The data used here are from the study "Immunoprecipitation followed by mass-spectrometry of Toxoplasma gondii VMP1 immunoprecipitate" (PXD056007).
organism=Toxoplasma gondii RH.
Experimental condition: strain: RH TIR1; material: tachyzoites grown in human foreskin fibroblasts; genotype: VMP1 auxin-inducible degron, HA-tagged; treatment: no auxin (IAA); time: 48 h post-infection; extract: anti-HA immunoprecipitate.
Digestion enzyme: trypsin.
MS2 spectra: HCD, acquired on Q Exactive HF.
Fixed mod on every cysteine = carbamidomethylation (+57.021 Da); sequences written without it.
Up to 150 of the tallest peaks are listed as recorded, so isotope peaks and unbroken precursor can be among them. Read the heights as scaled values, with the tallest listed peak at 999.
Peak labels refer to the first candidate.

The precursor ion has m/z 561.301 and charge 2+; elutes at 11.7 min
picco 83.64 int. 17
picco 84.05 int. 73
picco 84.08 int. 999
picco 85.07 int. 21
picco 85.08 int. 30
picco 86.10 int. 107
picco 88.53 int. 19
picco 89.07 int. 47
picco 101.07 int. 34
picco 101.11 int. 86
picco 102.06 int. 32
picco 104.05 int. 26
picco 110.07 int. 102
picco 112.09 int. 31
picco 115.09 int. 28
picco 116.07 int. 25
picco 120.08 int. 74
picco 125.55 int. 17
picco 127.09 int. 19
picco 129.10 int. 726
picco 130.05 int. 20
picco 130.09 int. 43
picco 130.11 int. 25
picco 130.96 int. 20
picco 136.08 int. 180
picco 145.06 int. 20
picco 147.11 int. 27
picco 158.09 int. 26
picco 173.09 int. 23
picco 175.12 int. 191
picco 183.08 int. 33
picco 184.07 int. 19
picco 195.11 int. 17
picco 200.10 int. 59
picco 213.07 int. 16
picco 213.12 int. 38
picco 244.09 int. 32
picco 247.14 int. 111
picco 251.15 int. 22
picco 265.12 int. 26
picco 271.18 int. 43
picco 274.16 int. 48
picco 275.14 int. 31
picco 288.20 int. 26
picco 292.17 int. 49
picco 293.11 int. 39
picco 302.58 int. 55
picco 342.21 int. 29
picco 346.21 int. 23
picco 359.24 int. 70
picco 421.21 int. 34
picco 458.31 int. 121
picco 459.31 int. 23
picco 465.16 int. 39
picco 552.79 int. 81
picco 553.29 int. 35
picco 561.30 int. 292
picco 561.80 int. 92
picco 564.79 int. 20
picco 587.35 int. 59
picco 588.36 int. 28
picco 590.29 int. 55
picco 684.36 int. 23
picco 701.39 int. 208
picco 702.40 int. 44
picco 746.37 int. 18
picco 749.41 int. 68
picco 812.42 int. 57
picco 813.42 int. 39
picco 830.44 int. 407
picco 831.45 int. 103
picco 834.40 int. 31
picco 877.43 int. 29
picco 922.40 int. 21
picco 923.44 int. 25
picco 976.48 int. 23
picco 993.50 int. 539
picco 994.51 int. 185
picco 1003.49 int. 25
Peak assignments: K-NH3 immonium = 84.08, y8+ = 993.50, y7+ = 830.44, parent++ = 561.30, y6+ = 701.39, y1+ = 175.12, y8+ M+1 = 994.51, Y immonium = 136.08, y4+ = 458.31, L/I immonium = 86.10, y7+ M+1 = 831.45, parent++ M+1 = 561.80, a1+ = 101.11, parent-NH3++ = 552.79, E-H2O immonium = 84.05, y3+ = 359.24, y5+ = 587.35, y7-H2O+ = 812.42, b2+ = 292.17, b2-H2O+ = 274.16, y6+ M+1 = 702.40, y2-NH3+ = 271.18, internal YE = 293.11, y7-NH3+ = 813.42, parent-NH3++ M+1 = 553.29, b3+ = 421.21, E immonium = 102.06, internal EN = 244.09, R-NH3 immonium = 112.09, b7+ = 834.40, b2-NH3+ = 275.14, K-NH3 immonium M+1 = 85.08, y3-NH3+ = 342.21, y5+ M+1 = 588.36, internal YE-CO = 265.12, y1-NH3+ = 158.09, y2+ = 288.20, y6-NH3+ = 684.36, y4+ M+1 = 459.31, y8-NH3+ = 976.48
Hits:
  KYENEVALR	99%
Modifications: none
Monoisotopic mass: 1120.5877 Da
Source protein: Keratin, type I cytoskeletal 10 (KRT10, P13645)
Location: 237-245
Protein's organism: Homo sapiens
Neutral mass: 1120.587 Da
Cleavage: one end was not made by the enzyme